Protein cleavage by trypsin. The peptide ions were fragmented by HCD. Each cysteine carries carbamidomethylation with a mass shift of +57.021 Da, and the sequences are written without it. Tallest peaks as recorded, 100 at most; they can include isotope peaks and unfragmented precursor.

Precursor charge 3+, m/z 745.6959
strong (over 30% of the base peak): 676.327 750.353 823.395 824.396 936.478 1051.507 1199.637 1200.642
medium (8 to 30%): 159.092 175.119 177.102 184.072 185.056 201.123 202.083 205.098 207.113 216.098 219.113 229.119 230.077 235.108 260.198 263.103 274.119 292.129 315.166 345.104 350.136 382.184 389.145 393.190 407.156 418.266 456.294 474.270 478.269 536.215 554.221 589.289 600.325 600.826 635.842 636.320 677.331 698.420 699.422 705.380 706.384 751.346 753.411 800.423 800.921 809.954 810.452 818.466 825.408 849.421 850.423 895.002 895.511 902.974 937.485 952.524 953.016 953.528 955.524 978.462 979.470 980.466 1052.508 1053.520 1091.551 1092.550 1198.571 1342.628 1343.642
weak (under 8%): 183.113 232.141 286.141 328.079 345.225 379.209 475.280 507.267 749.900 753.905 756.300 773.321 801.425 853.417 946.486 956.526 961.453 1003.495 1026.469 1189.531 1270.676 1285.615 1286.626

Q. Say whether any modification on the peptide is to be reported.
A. No, there is none to report.

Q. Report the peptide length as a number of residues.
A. Residues: 21.

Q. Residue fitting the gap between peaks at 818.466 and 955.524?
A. A difference of 137.058 is observed; it matches histidine (H), residue mass 137.059.

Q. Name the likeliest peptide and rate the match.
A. NDDSGFTDLAPFHIATDASLK (confidence 90%)

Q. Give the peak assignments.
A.
y4-17^2	201.12
a2	202.08
b2	230.08
y2	260.20
internal SGF-18	274.12
internal SGF	292.13
b3-17	328.08
b3	345.10
internal DSGF	407.16
y4	418.27
y9^2	478.27
y11^2	600.33
y11^2 13C	600.83
y12^2	635.84
y7	705.38
y7 13C	706.38
y14^2	749.90
y15^2	800.42
y15^2 13C	800.92
y15^2 13C2	801.43
y8	818.47
y9	955.52
y9 13C	956.53
y19^2	1003.50
y11	1199.64
y11 13C	1200.64
y12	1270.68
Another precursor seems to contribute: WNTENQLGTVIEVNEQFGR (3+, m/z 745.37): y1 175.12, y2 232.14, y3 379.21, y4 507.27, y6 750.35, b6 773.32, y7 849.42, y8 978.46, y9 1091.55